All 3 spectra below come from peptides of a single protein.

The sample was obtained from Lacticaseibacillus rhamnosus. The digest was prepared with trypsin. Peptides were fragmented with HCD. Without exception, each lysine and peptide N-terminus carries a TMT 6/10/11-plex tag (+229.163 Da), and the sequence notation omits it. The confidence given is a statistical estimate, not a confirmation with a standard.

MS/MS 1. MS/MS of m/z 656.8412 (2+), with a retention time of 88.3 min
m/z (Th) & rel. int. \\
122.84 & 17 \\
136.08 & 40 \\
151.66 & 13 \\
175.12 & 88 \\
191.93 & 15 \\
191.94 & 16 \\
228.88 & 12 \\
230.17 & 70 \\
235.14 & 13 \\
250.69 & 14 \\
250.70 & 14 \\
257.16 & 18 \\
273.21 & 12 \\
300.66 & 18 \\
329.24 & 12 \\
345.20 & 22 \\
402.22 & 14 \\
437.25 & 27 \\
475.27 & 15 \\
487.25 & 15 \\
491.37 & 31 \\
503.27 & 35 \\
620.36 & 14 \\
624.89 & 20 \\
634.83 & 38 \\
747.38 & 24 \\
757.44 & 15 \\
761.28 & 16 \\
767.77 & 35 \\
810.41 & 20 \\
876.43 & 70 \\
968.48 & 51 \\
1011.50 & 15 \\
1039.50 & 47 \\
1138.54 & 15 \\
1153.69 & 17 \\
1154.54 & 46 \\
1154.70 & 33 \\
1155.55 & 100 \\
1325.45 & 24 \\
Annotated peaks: 175.12 y1 +R | 437.25 y3 +YV | 810.41 y6 +PFE | 968.48 y8 +GT | 345.20 b1 +D | 402.22 b2 +G | 503.27 b3 +T | 747.38 b5 +PF | 876.43 b6 +E | 1039.50 b7 +Y | 1138.54 b8 +V | 257.16 y2-NH3 | 475.27 a3 | 1011.50 a7 | 136.08 imm Y | 230.17 cleaved tag
Best hit: DGTPFEYVR
P(correct): 0.99
Other candidates: none close

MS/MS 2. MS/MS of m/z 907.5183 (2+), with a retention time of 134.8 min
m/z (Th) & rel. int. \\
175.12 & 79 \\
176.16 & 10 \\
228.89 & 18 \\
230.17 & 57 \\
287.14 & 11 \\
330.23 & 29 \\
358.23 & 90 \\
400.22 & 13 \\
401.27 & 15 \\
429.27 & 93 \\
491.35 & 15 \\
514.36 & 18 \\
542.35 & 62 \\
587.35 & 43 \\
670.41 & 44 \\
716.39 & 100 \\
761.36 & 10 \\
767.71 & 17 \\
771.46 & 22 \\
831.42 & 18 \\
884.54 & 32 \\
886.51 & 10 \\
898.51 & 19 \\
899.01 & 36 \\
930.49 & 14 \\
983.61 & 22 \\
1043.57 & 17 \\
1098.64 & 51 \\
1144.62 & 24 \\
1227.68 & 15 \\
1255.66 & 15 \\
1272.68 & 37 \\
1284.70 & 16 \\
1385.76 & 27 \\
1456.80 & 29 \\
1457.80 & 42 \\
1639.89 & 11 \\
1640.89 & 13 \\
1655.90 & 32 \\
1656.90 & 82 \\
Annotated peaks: 175.12 y1 +R | 587.35 y5 | 716.39 y6 +E | 831.42 y7 +D | 930.49 y8 +V | 1043.57 y9 +L | 1144.62 y10 +T | 1272.68 y11 +Q | 1385.76 y12 +I | 1456.80 y13 +A | 358.23 b1 +Q | 429.27 b2 +A | 542.35 b3 +I | 670.41 b4 +Q | 771.46 b5 +T | 884.54 b6 +L | 983.61 b7 +V | 1098.64 b8 +D | 1227.68 b9 +E | 1284.70 b10 +G | 287.14 y2-NH3 | 400.22 y3-NH3 | 1255.66 y11-NH3 | 330.23 a1 | 401.27 a2 | 514.36 a3 | 898.51 p-H2O++ | 899.01 p-NH3++ | 230.17 cleaved tag | 1457.80 y13 13C
Best hit: QAIQTLVDEGILER
P(correct): 0.99
Other candidates: none close

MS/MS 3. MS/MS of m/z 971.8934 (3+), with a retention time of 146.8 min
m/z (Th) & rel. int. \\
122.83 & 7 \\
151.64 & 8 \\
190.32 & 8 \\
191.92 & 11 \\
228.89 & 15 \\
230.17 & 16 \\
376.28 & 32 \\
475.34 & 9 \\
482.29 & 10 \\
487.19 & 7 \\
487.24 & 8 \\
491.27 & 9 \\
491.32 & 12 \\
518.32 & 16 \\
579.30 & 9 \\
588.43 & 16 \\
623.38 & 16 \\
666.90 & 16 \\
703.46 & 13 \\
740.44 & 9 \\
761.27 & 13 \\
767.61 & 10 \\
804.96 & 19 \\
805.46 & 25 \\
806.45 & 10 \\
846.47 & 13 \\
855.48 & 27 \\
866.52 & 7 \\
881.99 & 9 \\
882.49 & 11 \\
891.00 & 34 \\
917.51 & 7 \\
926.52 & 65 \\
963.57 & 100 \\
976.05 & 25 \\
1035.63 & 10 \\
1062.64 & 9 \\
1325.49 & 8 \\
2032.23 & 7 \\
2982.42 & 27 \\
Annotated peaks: 376.28 y1 +K | 475.34 y2 +V | 588.43 y3 +L | 703.46 y4 +D | 866.52 y5 +Y | 963.57 y6 +P | 482.29 y6++ | 1062.64 y7 +V | 579.30 b3 +YAD | 1035.63 b5 +KV | 518.32 b5++ | 623.38 b7++ +PI | 666.90 b8++ +S | 740.44 b9++ +F | 804.96 b10++ +E | 855.48 b11++ +T | 891.00 b12++ +A | 926.52 b13++ +A | 976.05 b14++ +V | 846.47 b11-H2O++ | 881.99 b12-H2O++ | 882.49 b12-NH3++ | 917.51 b13-H2O++ | 230.17 cleaved tag | 805.46 b10++ 13C
Best hit: YADKVPISFETAAVPYDLVK
P(correct): 0.99
Other candidates: none close

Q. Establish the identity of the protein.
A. GntR family transcriptional regulator (BWR10_08855, A0A0E3CNJ0).

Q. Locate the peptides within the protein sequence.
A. QAIQTLVDEGILER (47-60), YADKVPISFETAAVPYDLVK (130-149), DGTPFEYVR (211-219).

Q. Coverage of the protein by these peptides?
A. 43 of 233 residues; coverage 18%.